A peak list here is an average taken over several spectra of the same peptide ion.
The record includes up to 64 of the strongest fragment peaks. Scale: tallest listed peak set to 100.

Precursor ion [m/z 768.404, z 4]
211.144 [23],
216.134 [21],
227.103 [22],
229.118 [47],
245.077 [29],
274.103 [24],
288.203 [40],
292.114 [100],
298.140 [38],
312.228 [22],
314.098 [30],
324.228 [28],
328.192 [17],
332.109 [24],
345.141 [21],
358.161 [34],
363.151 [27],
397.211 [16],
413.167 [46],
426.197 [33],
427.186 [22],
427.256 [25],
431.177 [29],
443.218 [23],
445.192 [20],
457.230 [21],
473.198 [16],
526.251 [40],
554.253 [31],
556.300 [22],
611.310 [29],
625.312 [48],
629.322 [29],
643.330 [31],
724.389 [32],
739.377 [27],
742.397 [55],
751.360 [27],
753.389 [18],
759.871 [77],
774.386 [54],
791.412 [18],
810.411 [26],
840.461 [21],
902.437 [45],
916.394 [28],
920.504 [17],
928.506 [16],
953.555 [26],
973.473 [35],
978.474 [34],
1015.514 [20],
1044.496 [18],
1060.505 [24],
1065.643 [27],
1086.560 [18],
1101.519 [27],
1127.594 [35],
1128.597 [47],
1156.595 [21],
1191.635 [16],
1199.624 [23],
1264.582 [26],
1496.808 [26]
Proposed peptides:
1. VVIDESVIDGQSKPLLIYGKPEAQQASGE [90%]
Elemental formula: C135H220N34O47 | Protein: ATP-dependent Clp protease ATP-binding subunit ClpX (clpX, P0A6H1) | Residues: 396-424 | Organism: Escherichia coli
Peak labels:
| m/z | ion |
|---|---|
| 274.103 | y3-H2O |
| 292.114 | y3 |
| 298.140 | int(PEA) |
| 312.228 | b3 |
| 314.098 | int(DES-H2O) |
| 324.228 | int(PLL) |
| 328.192 | int(VID) |
| 332.109 | int(DES) |
| 345.141 | y4-H2O |
| 358.161 | int(IDE) |
| 363.151 | y4 |
| 426.197 | int(PEAQ) |
| 427.256 | b4 |
| 431.177 | int(DESV) |
| 445.192 | int(IDES) |
| 457.230 | int(VIDE) |
| 473.198 | y5-H2O |
| 554.253 | int(PEAQQ) |
| 556.300 | b5 |
| 643.330 | b6 |
| 724.389 | b7-H2O |
| 739.377 | y21(3+) |
| 742.397 | b7 |
| 916.394 | y9 |
| 1044.496 | y10 |
| 1101.519 | y11 |
| 1156.595 | y22-NH3(2+) |
| 1264.582 | y12 |

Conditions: Biological source: Escherichia coli. Acquired with HCD fragmentation.